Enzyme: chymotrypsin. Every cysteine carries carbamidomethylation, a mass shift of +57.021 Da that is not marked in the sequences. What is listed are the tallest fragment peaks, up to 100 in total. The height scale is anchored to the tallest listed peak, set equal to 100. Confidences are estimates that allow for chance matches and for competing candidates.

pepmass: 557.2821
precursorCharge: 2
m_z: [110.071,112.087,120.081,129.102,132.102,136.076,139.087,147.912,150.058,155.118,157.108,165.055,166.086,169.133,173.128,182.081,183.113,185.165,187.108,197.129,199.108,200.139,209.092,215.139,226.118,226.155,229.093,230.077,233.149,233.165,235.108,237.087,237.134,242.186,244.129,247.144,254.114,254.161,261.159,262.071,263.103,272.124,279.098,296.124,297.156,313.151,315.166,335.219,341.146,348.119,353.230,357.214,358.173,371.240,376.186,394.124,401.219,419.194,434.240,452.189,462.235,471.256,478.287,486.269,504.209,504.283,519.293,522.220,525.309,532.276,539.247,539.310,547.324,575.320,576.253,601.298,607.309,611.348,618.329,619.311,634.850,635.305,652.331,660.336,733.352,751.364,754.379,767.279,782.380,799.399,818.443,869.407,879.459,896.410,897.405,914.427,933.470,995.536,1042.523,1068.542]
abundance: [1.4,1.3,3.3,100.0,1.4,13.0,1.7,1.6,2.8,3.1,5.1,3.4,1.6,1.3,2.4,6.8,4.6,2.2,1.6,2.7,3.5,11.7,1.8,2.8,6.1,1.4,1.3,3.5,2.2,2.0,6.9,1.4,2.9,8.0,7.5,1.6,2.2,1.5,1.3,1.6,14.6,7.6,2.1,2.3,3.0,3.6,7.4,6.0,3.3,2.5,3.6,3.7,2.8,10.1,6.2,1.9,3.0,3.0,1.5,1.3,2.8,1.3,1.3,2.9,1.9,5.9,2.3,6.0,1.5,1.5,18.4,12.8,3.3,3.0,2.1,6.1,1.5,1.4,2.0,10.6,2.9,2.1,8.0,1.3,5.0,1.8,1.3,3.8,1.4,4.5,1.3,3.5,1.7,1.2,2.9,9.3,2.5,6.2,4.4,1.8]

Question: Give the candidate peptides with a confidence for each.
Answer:
* AKDFLKDNY (confidence 99%)

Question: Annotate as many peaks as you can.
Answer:
- 120.081: Imm-F
- 136.076: Imm-Y
- 182.081: y(1)
- 183.113: b(2)-NH3
- 200.139: b(2)
- 279.098: y(2)-NH3
- 296.124: y(2)
- 297.156: b(3)-H2O
- 315.166: b(3)
- 357.214: int(LKD)
- 358.173: int(KDN)
- 376.186: int(DFL)
- 394.124: y(3)-NH3
- 434.240: a(4)
- 462.235: b(4)
- 471.256: int(LKDN)
- 504.283: int(KDFL)
- 522.220: y(4)-NH3
- 539.247: y(4)
- 547.324: a(5)
- 575.320: b(5)
- 635.305: y(5)-NH3
- 652.331: y(5)
- 799.399: y(6)
- 818.443: b(7)
- 896.410: y(7)-H2O
- 897.405: y(7)-NH3
- 914.427: y(7)
- 1042.523: y(8)